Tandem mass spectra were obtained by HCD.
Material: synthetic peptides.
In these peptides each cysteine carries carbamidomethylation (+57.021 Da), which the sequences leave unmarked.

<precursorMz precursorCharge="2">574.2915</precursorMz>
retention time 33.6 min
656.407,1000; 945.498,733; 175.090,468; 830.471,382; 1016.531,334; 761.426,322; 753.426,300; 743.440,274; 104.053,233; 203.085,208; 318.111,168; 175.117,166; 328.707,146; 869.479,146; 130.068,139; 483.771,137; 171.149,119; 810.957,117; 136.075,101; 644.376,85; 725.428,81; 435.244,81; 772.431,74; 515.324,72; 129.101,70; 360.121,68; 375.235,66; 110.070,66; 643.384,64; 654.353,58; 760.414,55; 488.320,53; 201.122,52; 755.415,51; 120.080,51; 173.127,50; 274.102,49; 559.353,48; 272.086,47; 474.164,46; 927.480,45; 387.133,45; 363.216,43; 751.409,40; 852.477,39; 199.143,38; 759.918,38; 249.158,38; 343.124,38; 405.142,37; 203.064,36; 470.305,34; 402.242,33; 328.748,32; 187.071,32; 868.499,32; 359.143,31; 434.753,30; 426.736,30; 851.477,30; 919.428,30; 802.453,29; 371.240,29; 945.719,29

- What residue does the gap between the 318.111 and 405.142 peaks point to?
  The match is serine (S): gap 87.031, residue mass 87.032.

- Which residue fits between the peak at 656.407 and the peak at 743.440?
  Observed difference: 87.033. Matching residue: serine (S). Residue mass: 87.032.

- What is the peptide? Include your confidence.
  MADSSPALSLR 0.99

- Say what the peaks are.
  175.117: y1, 375.235: y3, 488.320: y4, 559.353: y5, 656.407: y6, 328.707: y6++, 743.440: y7, 830.471: y8, 945.498: y9, 1016.531: y10, 203.085: b2, 318.111: b3, 405.142: b4, 470.305: y4-H2O, 725.428: y7-H2O, 363.216: y7-H2O++, 927.480: y9-H2O, 387.133: b4-H2O, 474.164: b5-H2O, 175.090: a2, 173.127: int(LS-CO), 187.071: int(AD), 201.122: int(LS), 203.064: int(DS), 274.102: int(ADS), 104.053: immonium M

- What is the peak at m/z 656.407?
  m/z: 656.407 | Ion: y6 | Description: the last 6 residues (PALSLR), charge 1+

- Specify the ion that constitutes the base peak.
  The ion y6 gives the peak at m/z 656.407; it corresponds to the last 6 residues (PALSLR), charge 1+.

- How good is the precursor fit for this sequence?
  Calculation gives m/z 574.2924, hence an error of -1.6 ppm.

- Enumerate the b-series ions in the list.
  b2, b3 and b4.